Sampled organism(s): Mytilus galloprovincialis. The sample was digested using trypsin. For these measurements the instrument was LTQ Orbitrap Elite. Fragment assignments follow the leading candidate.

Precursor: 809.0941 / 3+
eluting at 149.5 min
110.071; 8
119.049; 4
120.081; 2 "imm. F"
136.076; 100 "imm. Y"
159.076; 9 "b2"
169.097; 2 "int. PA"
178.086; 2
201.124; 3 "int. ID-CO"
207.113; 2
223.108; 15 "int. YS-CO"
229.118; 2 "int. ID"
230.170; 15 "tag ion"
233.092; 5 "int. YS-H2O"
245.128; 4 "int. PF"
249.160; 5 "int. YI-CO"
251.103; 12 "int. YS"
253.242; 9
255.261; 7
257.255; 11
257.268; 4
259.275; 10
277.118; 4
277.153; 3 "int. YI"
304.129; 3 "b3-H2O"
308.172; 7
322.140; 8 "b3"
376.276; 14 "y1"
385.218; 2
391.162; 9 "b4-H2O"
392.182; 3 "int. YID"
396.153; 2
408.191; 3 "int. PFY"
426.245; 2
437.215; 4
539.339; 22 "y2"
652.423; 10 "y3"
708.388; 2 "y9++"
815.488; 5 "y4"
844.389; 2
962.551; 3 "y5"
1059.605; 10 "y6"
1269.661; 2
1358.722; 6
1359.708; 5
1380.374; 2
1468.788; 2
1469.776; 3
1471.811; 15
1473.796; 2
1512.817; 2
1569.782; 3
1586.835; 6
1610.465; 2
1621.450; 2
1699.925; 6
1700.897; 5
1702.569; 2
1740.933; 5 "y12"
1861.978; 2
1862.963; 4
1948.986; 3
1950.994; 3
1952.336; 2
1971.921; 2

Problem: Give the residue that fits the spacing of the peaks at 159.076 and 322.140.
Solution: Gap 163.064: tyrosine (Y), residue mass 163.063.

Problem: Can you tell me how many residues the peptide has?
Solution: Residues: 18.

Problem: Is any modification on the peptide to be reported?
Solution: Yes, the following: a TMT 6/10/11-plex tag on K18.

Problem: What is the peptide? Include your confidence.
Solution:
1. SAYSYIDLPAREPFYLYK[TMT6plex] (confident, 99%)

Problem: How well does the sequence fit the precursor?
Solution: Theory gives m/z 809.0929; the error is then +1.5 ppm.

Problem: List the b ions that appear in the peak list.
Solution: b2 and b3.

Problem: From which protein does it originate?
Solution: Nacre apextrin-like protein 1 (A0A0K0PV08), residues 149 to 166.